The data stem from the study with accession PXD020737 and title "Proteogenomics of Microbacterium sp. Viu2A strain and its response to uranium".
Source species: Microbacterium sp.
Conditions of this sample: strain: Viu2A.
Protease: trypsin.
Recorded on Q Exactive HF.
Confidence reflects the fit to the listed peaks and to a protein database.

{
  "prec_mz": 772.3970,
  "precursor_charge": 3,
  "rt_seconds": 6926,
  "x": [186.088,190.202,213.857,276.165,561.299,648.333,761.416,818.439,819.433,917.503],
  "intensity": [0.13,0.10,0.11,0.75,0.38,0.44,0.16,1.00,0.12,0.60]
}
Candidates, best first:
#1 ANASLDDVLVEDGVVGISGIDTR: 90%
Elemental formula: C97H163N27O38
Precursor error: +1.7 ppm
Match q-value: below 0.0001
Observed mass: 2314.169 Da
Annotation: y8 at 818.439, y2 at 276.165, y9 at 917.503, y6 at 648.333, y5 at 561.299, y7 at 761.416, b2 at 186.088